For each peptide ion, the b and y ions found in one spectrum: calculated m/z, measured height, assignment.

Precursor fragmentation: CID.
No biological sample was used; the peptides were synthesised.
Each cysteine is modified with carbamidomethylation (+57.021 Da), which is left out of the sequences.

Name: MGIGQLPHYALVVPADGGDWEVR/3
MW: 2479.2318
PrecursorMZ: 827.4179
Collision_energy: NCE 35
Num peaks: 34
274.1874 20 y2
403.2299 10 y3
534.7684 20 b10^2
551.2516 629 y10^2
589.3093 20 y4
591.3104 130 b11^2
600.7858 130 y11^2
640.8446 400 b12^2
690.3788 480 b13^2
704.3362 10 y5
706.8621 20 y13^2
738.9052 30 b14^2
742.3806 10 y14^2
761.3577 40 y6
774.4238 70 b15^2
818.3792 110 y7
860.4480 30 b17^2
888.9587 20 b18^2
933.4061 90 y8
940.9681 20 y17^2
946.4722 20 b19^2
997.4924 10 b9
1004.4432 50 y9
1039.5118 30 b20^2
1068.5295 20 b10
1090.0502 30 y20^2
1101.4960 999 y10
1104.0331 110 b21^2
1153.5674 50 b22^2
1181.6135 40 b11
1200.5643 80 y11
1280.6820 90 b12
1299.6328 10 y12
1379.7504 260 b13

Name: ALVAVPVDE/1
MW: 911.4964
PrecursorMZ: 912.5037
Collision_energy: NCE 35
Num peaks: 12
263.0874 10 y2
284.1969 10 b3
355.2340 90 b4
454.3024 250 b5
459.2086 999 y4
551.3552 60 b6
558.2770 80 y5
629.3141 50 y6
650.4236 80 b7
728.3825 30 y7
765.4505 240 b8
841.4666 70 y8

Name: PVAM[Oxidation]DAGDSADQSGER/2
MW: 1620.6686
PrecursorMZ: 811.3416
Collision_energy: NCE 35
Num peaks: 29
268.1656 52 b3
304.1616 13 y2
361.1830 78 y3
415.2010 117 b4
448.2150 195 y4
530.2279 272 b5
576.2736 493 y5
601.2650 104 b6
658.2865 39 b7
677.7624 39 y13^2
691.3005 298 y6
713.2810 208 y14^2
762.3376 285 y7
773.3134 441 b8
849.3697 765 y8
860.3455 52 b9
931.3826 39 b10
964.3967 272 y9
1021.4181 999 y10
1046.4095 311 b11
1092.4552 636 y11
1174.4681 65 b12
1207.4822 428 y12
1261.5001 26 b13
1318.5216 13 b14
1354.5176 156 y13
1425.5547 337 y14
1447.5642 39 b15
1524.6230 13 y15

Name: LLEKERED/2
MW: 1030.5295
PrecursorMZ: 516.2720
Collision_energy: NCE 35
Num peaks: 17
227.1754 360 b2
242.6601 40 b4^2
263.0874 10 y2
338.6667 60 y5^2
356.2180 130 b3
385.2320 110 b6^2
403.1880 360 y6^2
419.1885 210 y3
449.7533 320 b7^2
459.7300 729 y7^2
484.3130 619 b4
548.2311 490 y4
613.3555 70 b5
676.3260 509 y5
769.4567 30 b6
805.3687 999 y6
918.4527 40 y7

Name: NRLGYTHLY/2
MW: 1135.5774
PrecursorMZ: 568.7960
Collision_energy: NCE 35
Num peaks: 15
182.0812 10 y1
271.1513 100 b2
295.1652 80 y2
384.2354 10 b3
421.7170 999 b7^2
432.2242 50 y3
433.7240 10 y7^2
441.2568 20 b4
478.2591 999 b8^2
533.2719 80 y4
604.3202 60 b5
705.3679 130 b6
753.3566 10 y6
842.4268 250 b7
866.4407 30 y7

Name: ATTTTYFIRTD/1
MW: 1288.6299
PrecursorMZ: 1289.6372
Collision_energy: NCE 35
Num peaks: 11
504.2776 30 y4
651.3461 50 y5
786.3668 40 b7
814.4094 120 y6
899.4509 30 b8
915.4570 150 y7
1016.5048 110 y8
1055.5520 999 b9
1117.5524 110 y9
1156.5997 949 b10
1218.6001 50 y10

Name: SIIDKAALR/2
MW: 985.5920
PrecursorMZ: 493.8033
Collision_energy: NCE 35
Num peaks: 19
175.1190 30 y1
201.1234 190 b2
279.1683 120 b5^2
288.2030 20 y2
314.2074 30 b3
337.2032 70 y6^2
359.2401 110 y3
393.7452 999 y7^2
406.7475 10 b8^2
429.2344 70 b4
430.2773 340 y4
450.2873 80 y8^2
557.3293 20 b5
558.3722 320 y5
628.3665 40 b6
673.3992 490 y6
699.4036 20 b7
786.4832 430 y7
812.4876 40 b8

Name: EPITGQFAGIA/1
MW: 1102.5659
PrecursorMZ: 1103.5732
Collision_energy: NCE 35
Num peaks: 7
626.3144 40 b6
663.3461 20 y7
764.3937 60 y8
773.3828 80 b7
844.4199 190 b8
901.4414 100 b9
1014.5255 999 b10